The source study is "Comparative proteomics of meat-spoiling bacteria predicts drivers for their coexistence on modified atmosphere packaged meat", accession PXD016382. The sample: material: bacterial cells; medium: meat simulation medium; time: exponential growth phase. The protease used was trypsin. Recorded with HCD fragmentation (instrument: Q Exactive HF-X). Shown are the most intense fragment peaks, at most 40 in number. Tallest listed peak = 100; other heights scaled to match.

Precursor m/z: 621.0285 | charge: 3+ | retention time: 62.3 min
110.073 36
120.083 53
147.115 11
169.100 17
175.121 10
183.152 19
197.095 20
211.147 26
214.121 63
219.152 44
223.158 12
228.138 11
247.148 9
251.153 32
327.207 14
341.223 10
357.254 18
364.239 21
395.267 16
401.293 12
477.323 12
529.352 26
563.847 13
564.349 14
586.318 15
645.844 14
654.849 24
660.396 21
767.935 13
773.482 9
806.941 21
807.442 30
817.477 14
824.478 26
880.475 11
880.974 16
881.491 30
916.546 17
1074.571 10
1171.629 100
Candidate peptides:
- VNLILHPADDLMQILR, probability 90%
PTMs: none; Elemental formula: C83H141N23O23S; Calculated monoisotopic mass: 1860.0291 Da; Cleavages seen: 11 of 15; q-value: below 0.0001; Observed mass: 1860.064 Da; Residues whose order the peaks leave open: A8-D10
Peak annotations: 110.073 = immonium H, 169.100 = int. PA, 175.121 = y1, 197.095 = b2-NH3, 214.121 = b2, 223.158 = int. LH-CO, 228.138 = int. NL, 251.153 = int. LH, 327.207 = b3, 341.223 = int. NLI, 364.239 = int. ILH, 401.293 = y3, 477.323 = int. LILH, 529.352 = y4, 586.318 = y10 2+, 645.844 = y11-H2O 2+, 654.849 = y11 2+, 660.396 = y5, 767.935 = y13 2+, 773.482 = y6, 824.478 = y14 2+, 881.491 = y15 2+, 1074.571 = y9, 1171.629 = y10